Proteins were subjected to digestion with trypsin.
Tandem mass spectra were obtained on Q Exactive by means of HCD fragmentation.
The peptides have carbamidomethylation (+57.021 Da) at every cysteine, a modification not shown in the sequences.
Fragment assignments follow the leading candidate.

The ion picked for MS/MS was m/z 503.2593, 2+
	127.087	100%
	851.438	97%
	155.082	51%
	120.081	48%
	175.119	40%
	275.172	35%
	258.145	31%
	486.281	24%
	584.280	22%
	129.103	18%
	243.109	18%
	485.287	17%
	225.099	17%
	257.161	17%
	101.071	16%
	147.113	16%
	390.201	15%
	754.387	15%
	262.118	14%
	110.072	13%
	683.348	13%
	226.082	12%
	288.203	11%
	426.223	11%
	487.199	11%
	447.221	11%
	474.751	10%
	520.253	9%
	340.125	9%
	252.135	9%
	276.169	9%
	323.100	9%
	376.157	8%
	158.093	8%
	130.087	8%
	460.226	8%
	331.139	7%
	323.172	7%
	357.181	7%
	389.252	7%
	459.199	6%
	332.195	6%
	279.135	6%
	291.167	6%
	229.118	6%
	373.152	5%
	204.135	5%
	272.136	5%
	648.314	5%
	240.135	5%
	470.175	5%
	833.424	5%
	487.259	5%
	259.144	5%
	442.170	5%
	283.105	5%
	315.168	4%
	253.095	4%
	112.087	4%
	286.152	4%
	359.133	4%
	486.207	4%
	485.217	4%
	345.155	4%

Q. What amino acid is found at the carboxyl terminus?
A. It is lysine (K).

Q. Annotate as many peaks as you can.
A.
* 147.113 = y(1)
* 204.135 = y(2)
* 332.195 = y(3)
* 447.221 = y(4)
* 584.280 = y(5)
* 683.348 = y(6)
* 754.387 = y(7)
* 851.438 = y(8)
* 426.223 = y(8)^2+
* 474.751 = y(9)^2+
* 155.082 = b(2)
* 252.135 = b(3)
* 323.172 = b(4)
* 129.103 = y(1)-H2O
* 130.087 = y(1)-NH3
* 315.168 = y(3)-NH3
* 833.424 = y(8)-H2O
* 127.087 = a(2)
* 225.099 = int. HD-CO
* 253.095 = int. HD
* 520.253 = int. PAVHD
* 648.314 = int. PAVHDQ
* 101.071 = imm. Q
* 110.072 = imm. H

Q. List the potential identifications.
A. GPPAVHDQGK - 99%

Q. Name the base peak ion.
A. m/z 127.087 corresponds to a(2), i.e. the first 2 residues (GP), charge 1+, minus CO.

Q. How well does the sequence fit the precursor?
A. The computed m/z is 503.2592; the error is therefore +0.1 ppm.

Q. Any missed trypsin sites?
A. Zero missed sites.